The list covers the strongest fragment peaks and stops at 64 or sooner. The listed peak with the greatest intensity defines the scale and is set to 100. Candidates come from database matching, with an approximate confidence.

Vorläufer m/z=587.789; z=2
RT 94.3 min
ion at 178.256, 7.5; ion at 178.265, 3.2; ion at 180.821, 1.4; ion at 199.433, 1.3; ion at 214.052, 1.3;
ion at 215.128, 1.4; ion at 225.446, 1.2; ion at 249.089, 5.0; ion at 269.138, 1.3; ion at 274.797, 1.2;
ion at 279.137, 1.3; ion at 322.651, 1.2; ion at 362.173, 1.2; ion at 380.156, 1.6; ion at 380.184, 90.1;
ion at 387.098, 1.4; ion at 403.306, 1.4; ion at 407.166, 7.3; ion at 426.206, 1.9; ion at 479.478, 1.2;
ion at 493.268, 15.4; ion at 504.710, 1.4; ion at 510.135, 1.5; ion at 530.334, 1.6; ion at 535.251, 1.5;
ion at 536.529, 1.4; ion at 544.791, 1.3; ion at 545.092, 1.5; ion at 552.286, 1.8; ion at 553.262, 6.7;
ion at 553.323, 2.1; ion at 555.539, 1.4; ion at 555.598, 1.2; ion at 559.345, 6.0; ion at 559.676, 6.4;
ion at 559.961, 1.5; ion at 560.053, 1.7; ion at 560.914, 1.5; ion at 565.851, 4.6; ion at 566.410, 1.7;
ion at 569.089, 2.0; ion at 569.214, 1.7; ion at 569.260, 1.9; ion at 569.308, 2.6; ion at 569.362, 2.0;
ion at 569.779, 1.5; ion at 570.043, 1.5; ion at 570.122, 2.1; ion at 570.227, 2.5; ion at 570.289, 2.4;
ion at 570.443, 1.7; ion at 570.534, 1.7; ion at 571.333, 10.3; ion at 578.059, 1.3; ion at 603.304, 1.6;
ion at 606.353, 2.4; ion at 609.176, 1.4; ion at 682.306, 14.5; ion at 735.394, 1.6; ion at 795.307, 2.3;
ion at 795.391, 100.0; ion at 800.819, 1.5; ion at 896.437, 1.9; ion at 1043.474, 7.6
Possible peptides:
1. YFEELITM[Oxidation]L | 0.99
Formula: C55H83N9O17S
Calculated mass: 1173.5628 Da
Bonds covered: 6 of 8
Protein: Clathrin heavy chain 1 (CLTC, Q00610)
Protein positions: 1295-1303
Species: Homo sapiens
Fragment matches:
ion	m/z
int(TM[Oxidation])	249.089
y2	279.137
y3-H2O	362.173
y3	380.184
y4	493.268
y5	606.353
b5	682.306
y6	735.394
b6	795.391
b7	896.437
b8	1043.474

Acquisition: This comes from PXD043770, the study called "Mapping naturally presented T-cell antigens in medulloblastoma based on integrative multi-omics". organism=Homo sapiens. The sample: material: brain tumor tissue; clinical group: medulloblastoma; extract: HLA class I immunoprecipitation (W6/32). The workflow contained no protease digestion step. Peptides were fragmented with CID and the spectra were recorded on Orbitrap Fusion Lumos.